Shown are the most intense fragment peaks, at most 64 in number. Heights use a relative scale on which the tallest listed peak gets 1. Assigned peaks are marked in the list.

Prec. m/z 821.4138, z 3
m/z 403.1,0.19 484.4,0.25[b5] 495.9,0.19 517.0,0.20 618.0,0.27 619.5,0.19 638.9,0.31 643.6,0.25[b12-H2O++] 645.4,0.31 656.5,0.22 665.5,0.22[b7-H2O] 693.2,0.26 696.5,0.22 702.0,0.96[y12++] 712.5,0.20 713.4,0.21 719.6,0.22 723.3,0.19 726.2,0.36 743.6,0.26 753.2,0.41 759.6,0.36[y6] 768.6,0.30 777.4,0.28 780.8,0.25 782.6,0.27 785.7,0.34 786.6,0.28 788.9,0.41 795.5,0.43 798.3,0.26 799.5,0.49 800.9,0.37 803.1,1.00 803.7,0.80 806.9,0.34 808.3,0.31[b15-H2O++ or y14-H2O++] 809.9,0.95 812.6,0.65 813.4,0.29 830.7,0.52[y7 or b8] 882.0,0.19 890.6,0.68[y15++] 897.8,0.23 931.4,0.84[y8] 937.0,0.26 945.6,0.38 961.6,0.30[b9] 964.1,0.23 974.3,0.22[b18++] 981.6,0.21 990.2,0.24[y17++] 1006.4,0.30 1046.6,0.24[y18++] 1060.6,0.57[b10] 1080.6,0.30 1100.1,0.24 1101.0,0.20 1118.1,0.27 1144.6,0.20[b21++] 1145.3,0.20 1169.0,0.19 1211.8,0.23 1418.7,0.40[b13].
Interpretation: VVGDLAQFMVQN(+0.98)DLTADQVLER
P(correct): 65%
Runners-up: VVGDLAQFMVQ(+0.98)NDLTADQVLER - 25%

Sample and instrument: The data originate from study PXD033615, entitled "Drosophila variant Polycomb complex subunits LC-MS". Source organism: Drosophila melanogaster. Proteolysis: trypsin. Fragmentation method: CID. Fragments were measured at unit resolution, so match them within 0.5 m/z.